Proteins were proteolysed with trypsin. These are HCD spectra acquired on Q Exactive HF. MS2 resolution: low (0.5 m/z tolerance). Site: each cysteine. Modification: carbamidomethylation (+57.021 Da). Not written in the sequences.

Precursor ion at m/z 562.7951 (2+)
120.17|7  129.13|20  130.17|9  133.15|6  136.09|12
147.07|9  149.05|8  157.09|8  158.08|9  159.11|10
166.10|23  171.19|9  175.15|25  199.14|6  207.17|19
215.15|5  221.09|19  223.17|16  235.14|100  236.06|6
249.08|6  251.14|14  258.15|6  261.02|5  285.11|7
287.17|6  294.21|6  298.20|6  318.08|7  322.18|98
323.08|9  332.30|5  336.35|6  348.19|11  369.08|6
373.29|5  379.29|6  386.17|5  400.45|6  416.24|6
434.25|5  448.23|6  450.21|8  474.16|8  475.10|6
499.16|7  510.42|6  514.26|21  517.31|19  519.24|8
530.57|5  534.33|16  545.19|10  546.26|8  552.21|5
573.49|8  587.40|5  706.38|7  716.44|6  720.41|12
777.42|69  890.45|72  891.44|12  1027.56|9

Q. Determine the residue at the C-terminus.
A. That is arginine (R).

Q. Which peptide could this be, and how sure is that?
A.
#1 PHLGSVPDFR: 99%

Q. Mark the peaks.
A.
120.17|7 [immonium F]  129.13|20 [n/a]  130.17|9 [n/a]  133.15|6 [n/a]  136.09|12 [n/a]
147.07|9 [n/a]  149.05|8 [n/a]  157.09|8 [y1-H2O]  158.08|9 [y1-NH3]  159.11|10 [n/a]
166.10|23 [n/a]  171.19|9 [n/a]  175.15|25 [y1]  199.14|6 [n/a]  207.17|19 [a2]
215.15|5 [n/a]  221.09|19 [n/a]  223.17|16 [n/a]  235.14|100 [b2]  236.06|6 [n/a]
249.08|6 [n/a]  251.14|14 [n/a]  258.15|6 [n/a]  261.02|5 [n/a]  285.11|7 [n/a]
287.17|6 [n/a]  294.21|6 [n/a]  298.20|6 [n/a]  318.08|7 [n/a]  322.18|98 [y2]
323.08|9 [n/a]  332.30|5 [n/a]  336.35|6 [n/a]  348.19|11 [b3]  369.08|6 [n/a]
373.29|5 [n/a]  379.29|6 [n/a]  386.17|5 [n/a]  400.45|6 [n/a]  416.24|6 [n/a]
434.25|5 [n/a]  448.23|6 [n/a]  450.21|8 [n/a]  474.16|8 [n/a]  475.10|6 [n/a]
499.16|7 [n/a]  510.42|6 [n/a]  514.26|21 [y9^2+]  517.31|19 [y4-NH3]  519.24|8 [n/a]
530.57|5 [n/a]  534.33|16 [y4]  545.19|10 [n/a]  546.26|8 [n/a]  552.21|5 [n/a]
573.49|8 [n/a]  587.40|5 [n/a]  706.38|7 [n/a]  716.44|6 [n/a]  720.41|12 [y6]
777.42|69 [y7]  890.45|72 [y8]  891.44|12 [y8 isotope]  1027.56|9 [y9]

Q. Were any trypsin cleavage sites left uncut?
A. The peptide contains none.